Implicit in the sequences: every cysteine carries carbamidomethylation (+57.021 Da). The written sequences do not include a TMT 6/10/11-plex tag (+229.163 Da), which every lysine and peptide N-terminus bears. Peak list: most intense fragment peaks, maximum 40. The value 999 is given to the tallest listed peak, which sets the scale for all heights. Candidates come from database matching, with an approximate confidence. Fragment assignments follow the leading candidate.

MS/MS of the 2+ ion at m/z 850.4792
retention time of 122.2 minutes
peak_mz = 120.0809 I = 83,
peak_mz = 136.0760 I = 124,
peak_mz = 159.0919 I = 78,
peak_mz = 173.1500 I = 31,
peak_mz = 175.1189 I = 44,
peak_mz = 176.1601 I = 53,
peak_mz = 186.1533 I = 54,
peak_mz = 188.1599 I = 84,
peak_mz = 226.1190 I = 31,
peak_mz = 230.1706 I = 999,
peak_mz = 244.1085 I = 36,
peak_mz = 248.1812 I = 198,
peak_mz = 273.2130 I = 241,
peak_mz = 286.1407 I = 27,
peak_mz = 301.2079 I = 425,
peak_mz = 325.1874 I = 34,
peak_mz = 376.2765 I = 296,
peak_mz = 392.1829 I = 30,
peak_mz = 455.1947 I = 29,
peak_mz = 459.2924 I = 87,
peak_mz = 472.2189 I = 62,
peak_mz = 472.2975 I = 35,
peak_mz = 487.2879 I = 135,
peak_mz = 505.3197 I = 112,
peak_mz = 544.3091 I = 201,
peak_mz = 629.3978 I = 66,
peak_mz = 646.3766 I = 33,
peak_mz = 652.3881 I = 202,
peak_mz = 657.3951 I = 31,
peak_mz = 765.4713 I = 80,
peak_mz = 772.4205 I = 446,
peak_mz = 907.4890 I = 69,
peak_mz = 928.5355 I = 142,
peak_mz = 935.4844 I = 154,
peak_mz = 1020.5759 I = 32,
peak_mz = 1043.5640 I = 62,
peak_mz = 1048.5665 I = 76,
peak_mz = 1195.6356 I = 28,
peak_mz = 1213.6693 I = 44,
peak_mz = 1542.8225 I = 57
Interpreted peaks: 120.08 [immonium F]; 136.08 [immonium Y]; 159.09 [immonium W]; 230.17 [tag ion]; 244.11 [internal-WG]; 273.21 [a1]; 286.14 [internal-GLD]; 301.21 [b1]; 376.28 [y1]; 392.18 [internal-LDY]; 459.29 [a2]; 472.22 [internal-WGLD]; 487.29 [b2]; 505.32 [y2]; 544.31 [b3]; 629.40 [a4]; 652.39 [y3]; 657.40 [b4]; 765.47 [y4]; 772.42 [b5]; 907.49 [a6]; 928.54 [y5]; 935.48 [b6]; 1020.58 [a7]; 1043.56 [y6]; 1048.57 [b7]; 1195.64 [b8]; 1213.67 [y8]
Rank 1: AWGLDYLFEK (prob. 99%)
Modified residues: only the fixed ones
Theoretical neutral mass: 1698.9387 Da
Error: +3.0 ppm
Share of listed intensity explained: 87%
Bonds covered: 9 of 9
Protein: Thiopurine S-methyltransferase (Tpmt, O55060)
Residues: 224-233
Residues the ladder does not order: none

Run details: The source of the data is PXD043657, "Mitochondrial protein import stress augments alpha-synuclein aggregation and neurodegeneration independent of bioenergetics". The sample was taken from Mus musculus. Protease used: trypsin. Instrument: Orbitrap Fusion Lumos.